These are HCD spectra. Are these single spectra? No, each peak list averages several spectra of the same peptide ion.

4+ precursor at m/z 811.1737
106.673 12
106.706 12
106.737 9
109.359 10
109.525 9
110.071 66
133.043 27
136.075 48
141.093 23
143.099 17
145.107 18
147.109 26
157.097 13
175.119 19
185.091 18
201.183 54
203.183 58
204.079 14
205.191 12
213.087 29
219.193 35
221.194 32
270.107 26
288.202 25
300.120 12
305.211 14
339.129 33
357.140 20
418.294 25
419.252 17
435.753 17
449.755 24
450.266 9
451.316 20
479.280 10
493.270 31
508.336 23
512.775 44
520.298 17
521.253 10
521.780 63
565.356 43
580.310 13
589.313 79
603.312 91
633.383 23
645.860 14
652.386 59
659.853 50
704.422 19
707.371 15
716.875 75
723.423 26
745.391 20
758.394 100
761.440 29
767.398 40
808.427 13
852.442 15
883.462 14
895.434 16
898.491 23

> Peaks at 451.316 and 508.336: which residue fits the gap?
The spacing comes out at 57.020. That corresponds to glycine (G), residue mass 57.021.

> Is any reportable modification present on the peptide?
Yes, report an iTRAQ 8-plex tag on the N-terminus, carbamidomethylation on C22 and an iTRAQ 8-plex tag on K27.

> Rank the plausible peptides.
[iTRAQ8plex]-NTLAGHSGYLNTVAVSPDGSLC[Carbamidomethyl]ASGGK[iTRAQ8plex]
How sure: 0.99

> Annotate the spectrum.
758.394 (b12-H2O++), 603.312 (b9++), 716.875 (b11++), 110.071 (imm H), 521.780 (b8++), 652.386 (y4), 659.853 (b10++), 136.075 (imm Y), 512.775 (b8-H2O++), 565.356 (y3), 767.398 (b12++), 493.270 (b7++), 213.087 (internal PD), 761.440 (b5), 133.043 (imm C(cam)), 723.423 (y5), 270.107 (internal PDG), 449.755 (b6++), 508.336 (y2), 633.383 (b3), 898.491 (b6), 451.316 (y1), 357.140 (internal SPDG), 704.422 (b4), 185.091 (internal SP), 419.252 (b1), 520.298 (b2), 852.442 (b14++), 883.462 (y6), 305.211 (cleaved tag), 157.097 (internal SP-CO), 808.427 (b13-NH3++), 300.120 (internal SPD)

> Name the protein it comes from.
Small ribosomal subunit protein RACK1y (RACK1B, Q9C4Z6), residues 187 to 213.

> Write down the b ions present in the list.
b1, b2, b3, b4, b5, b6, b7, b8, b9, b10, b11, b12 and b14.

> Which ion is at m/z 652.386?
m/z 652.386 represents y4, namely the last 4 residues (SGGK), charge 1+.

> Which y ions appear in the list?
y1, y2, y3, y4, y5 and y6.